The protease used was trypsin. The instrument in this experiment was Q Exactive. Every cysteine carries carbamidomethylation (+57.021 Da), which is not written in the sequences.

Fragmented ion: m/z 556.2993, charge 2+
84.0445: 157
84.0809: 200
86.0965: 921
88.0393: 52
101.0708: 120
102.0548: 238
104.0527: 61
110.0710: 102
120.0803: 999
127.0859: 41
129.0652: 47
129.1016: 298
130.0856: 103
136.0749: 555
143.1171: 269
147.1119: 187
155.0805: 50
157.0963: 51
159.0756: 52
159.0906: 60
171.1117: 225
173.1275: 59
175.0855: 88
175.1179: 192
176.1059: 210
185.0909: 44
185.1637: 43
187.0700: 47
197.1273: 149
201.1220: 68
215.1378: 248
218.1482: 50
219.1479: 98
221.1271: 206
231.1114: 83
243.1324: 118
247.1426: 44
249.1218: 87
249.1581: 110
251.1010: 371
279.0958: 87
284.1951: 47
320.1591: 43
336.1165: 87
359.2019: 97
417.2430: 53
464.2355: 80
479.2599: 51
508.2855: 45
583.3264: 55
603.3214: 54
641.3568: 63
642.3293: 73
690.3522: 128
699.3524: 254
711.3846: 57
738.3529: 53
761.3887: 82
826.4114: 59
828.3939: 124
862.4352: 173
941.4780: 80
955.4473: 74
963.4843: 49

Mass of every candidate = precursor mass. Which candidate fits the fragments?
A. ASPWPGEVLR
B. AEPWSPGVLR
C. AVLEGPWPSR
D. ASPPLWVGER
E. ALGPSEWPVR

C: AVLEGPWPSR. Count the b and y ions that match: 2 for A, 1 for B, 8 for C, 2 for D and 2 for E.

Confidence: very high, 99%
Marked peaks: y1 175.1179, y3 359.2019, y5 642.3293, y6 699.3524, y7 828.3939, y8 941.4780, b2 171.1117, b3 284.1951, a2 143.1171, imm E-H2O 84.0445, imm L/I 86.0965, imm E 102.0548, imm W 159.0906